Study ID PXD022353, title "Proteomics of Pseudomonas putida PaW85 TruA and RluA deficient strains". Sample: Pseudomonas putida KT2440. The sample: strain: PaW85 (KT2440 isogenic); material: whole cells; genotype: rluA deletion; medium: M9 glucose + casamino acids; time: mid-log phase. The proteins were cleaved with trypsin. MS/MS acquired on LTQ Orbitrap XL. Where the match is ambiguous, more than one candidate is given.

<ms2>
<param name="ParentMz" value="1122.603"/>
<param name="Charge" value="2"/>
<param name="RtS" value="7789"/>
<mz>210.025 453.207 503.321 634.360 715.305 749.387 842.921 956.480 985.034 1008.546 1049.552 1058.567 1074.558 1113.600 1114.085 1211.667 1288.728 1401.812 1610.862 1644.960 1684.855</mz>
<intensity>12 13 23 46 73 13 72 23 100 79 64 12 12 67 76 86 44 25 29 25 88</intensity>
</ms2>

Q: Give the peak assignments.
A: 503.321 -> y4; 634.360 -> y5 +M; 1288.728 -> y11; 1401.812 -> y12 +I; 1644.960 -> y14 +DK; 1008.546 -> y17²⁺ +SHF; 453.207 -> b4; 715.305 -> b6 +FD; 956.480 -> b8 +KI; 749.387 -> b13²⁺; 1610.862 -> b14 +I; 985.034 -> b17²⁺ +MKV; 1049.552 -> b18²⁺ +E; 1113.600 -> prec-H2O²⁺; 1114.085 -> prec-NH3²⁺

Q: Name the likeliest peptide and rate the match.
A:
- VESHFDKITNVQVIMKVEK	0.99

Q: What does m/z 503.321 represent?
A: The identity of the m/z 503.321 peak is y4: the last 4 residues (KVEK), charge 1+.

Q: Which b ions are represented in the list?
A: b4, b6, b8, b13, b14, b17 and b18.

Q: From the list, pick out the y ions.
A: y4, y5, y11, y12, y14 and y17.